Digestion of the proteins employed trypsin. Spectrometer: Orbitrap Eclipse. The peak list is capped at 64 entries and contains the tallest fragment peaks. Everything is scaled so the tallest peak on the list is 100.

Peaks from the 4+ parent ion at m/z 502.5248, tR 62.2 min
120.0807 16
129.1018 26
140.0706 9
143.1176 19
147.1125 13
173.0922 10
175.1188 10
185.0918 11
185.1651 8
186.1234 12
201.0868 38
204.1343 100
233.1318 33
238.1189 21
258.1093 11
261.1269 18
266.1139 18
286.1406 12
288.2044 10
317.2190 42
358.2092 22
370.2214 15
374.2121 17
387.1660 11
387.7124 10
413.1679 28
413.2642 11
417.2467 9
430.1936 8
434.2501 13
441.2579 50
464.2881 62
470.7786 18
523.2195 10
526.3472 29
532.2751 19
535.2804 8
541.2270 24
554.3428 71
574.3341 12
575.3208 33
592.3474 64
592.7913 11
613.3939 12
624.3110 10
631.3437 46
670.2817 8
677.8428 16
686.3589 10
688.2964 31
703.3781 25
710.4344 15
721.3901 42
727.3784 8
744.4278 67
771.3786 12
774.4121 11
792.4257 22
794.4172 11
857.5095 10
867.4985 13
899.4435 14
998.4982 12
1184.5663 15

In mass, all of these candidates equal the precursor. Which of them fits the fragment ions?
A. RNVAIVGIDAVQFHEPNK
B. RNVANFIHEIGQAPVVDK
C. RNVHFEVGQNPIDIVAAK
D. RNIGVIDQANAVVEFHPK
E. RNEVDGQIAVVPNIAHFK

A fits best. Compare the matched b and y ions: 15 for A, 4 for B, 3 for C, 3 for D and 1 for E.

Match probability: 99%
Assigned peaks: 147.1125 = y1 | 358.2092 = y3 | 624.3110 = y5 | 771.3786 = y6 | 899.4435 = y7 | 998.4982 = y8 | 535.2804 = y9^2 | 1184.5663 = y10 | 592.7913 = y10^2 | 677.8428 = y12^2 | 727.3784 = y13^2 | 370.2214 = b3 | 441.2579 = b4 | 554.3428 = b5 | 710.4344 = b7 | 129.1018 = y1-H2O | 413.2642 = a4 | 526.3472 = a5 | 286.1406 = internal-GID | 120.0807 = imm(F)